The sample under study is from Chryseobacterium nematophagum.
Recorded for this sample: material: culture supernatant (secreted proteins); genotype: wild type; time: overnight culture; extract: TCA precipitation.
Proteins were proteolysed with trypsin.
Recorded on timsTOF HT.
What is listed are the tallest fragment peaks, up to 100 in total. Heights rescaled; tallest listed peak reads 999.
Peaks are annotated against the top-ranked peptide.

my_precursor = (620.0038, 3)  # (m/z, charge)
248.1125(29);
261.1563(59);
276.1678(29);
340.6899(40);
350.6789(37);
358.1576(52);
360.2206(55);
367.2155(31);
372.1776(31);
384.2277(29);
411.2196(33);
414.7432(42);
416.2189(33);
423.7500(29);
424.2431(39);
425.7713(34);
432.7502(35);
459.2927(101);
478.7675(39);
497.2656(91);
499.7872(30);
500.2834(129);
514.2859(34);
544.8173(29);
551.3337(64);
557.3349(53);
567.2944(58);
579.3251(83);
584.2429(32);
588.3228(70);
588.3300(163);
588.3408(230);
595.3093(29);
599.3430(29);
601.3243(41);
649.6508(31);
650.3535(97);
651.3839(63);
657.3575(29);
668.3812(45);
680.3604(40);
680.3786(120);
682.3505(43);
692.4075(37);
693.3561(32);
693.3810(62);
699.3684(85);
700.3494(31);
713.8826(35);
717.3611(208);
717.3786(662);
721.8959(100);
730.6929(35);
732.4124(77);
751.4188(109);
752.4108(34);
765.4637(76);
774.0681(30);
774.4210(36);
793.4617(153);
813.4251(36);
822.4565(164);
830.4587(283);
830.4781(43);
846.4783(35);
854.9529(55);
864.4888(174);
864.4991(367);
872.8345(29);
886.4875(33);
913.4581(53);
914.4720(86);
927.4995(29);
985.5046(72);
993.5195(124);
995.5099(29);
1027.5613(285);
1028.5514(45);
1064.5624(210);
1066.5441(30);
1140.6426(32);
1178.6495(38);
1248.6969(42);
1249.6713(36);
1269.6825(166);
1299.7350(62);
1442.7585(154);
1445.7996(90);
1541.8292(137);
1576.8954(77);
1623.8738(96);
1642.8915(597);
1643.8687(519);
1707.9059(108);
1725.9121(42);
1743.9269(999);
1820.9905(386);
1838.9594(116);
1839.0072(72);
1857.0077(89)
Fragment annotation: y2 +NK 261.1563, y3 +V 360.2206, y4 +V 459.2927, y5 +E 588.3300, y6 +E 717.3786, y7 +I 830.4587, y8 +Y 993.5195, y8(2+) 497.2656, y9 +A 1064.5624, y11 +AI 1248.6969, y12(2+) +H 693.3810, y13 +G 1442.7585, y13(2+) 721.8959, y14 +V 1541.8292, y15 +T 1642.8915, y16 +T 1743.9269, b7 680.3786, b7(2+) 340.6899, b8 +I 793.4617, b9 +A 864.4888, b9(2+) 432.7502, b10 +Y 1027.5613, b10(2+) 514.2859, b11 +I 1140.6426, b12 +E 1269.6825, y6-H2O 699.3684, y6-NH3 700.3494, y6-NH3(2+) 350.6789, y7-NH3 813.4251, y16-H2O 1725.9121, b9-H2O 846.4783, b9-H2O(2+) 423.7500, a8 765.4637, parent 1857.0077, internal IEE 372.1776
First choice: ITTVGHAIAYIEEVVNK via the M+1 peak
Estimated confidence: probable
Formula: C84H137N21O26
Share of listed intensity explained: 52%
Bonds covered: 15 of 16
Protein: Acyl carrier protein (acpP, A0A3M7TKA1)
Position in protein: 63-79
Measured neutral mass: 1856.990 Da (M+1 peak)
Order not fixed by the main ion series: N16-K17